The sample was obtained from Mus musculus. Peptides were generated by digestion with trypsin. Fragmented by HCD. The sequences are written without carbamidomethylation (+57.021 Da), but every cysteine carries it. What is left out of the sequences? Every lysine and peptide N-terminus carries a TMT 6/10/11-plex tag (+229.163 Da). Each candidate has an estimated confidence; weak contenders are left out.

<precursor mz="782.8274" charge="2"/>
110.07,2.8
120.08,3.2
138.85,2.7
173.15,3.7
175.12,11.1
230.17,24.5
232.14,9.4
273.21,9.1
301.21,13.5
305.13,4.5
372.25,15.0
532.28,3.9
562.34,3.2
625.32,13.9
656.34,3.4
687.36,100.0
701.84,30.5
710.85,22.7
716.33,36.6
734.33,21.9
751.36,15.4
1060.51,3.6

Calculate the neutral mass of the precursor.
From (m/z − 1.00728) × 2 we get 1563.640 Da.

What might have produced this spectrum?
1. AACS(ph)DPGAFM(ox)GR (0.99)

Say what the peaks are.
687.36 y7-CH4SO, 716.33 b5-H3PO4, 230.17 tag ion, 734.33 y7-NH3, 751.36 y7, 372.25 b2, 301.21 b1, 175.12 y1, 232.14 y2, 273.21 a1, 532.28 b3, 120.08 immonium F

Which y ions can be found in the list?
y1, y2 and y7.

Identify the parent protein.
Proto-oncogene FRAT1 (Frat1, P70339), residues 249 to 260.

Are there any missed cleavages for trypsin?
No missed sites.

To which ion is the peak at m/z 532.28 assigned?
m/z 532.28 is labelled b3, which refers to the first 3 residues (AAC), charge 1+.